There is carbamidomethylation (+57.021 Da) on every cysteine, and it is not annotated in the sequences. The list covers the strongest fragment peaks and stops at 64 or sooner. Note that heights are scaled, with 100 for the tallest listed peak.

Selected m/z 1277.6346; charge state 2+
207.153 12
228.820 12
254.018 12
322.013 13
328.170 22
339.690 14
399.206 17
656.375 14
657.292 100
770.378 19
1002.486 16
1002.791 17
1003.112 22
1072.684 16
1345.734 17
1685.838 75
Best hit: (+26.02)-IGMAEEIVPLFQVAWNDAANPDK (tentative)
Annotation:
207.153 12 ?
228.820 12 ?
254.018 12 ?
322.013 13 ?
328.170 22 b3
339.690 14 ?
399.206 17 b4
656.375 14 int(PLFQVA)
657.292 100 b6
770.378 19 b7
1002.486 16 ?
1002.791 17 ?
1003.112 22 ?
1072.684 16 ?
1345.734 17 ?
1685.838 75 y15

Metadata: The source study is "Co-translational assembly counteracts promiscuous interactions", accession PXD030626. The origin of the sample is Saccharomyces cerevisiae. The study asks whether structural motifs in yeast nucleoporins drive co-translational assembly of nuclear pore subcomplexes. Quantitative mass spectrometry of StrepII-tagged Nsp1 pull-downs compared complex composition between Nup57 wild-type and Nup57 mutant strains (alpha-beta domain deletion and CCS1 chimeras with Nup82). Sample details: material: affinity pull-down eluate. Peptides were produced with trypsin as the protease. The measurements were made on Orbitrap Fusion Lumos. Note that fragments of known charge are reported as if singly charged.